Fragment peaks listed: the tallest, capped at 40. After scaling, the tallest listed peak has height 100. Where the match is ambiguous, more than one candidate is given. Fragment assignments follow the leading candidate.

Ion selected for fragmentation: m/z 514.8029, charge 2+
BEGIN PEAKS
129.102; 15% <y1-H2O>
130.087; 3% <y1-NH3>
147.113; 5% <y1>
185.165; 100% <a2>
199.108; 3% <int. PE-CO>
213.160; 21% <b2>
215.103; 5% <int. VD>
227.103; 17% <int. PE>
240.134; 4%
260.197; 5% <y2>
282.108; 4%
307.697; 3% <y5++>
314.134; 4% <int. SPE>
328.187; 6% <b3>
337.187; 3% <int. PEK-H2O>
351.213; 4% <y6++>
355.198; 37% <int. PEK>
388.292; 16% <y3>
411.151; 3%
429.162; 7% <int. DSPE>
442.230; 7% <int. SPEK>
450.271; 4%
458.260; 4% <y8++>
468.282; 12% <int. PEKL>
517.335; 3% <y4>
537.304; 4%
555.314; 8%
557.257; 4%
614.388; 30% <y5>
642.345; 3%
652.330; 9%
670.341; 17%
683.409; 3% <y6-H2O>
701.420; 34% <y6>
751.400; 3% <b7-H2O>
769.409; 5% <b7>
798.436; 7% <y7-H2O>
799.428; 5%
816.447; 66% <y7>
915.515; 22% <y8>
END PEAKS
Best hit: IVDSPEKLK (prob. 99%)
Elemental formula: C46H81N11O15; Theoretical neutral mass: 1027.5914 Da; Precursor error: -0.1 ppm; Backbone bonds with an ion: 8 of 8; Observed mass: 1027.591 Da; Residues whose order the peaks leave open: none

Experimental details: Recorded for this sample: run type: standard. Which fragmentation method? HCD. Source: synthetic peptides.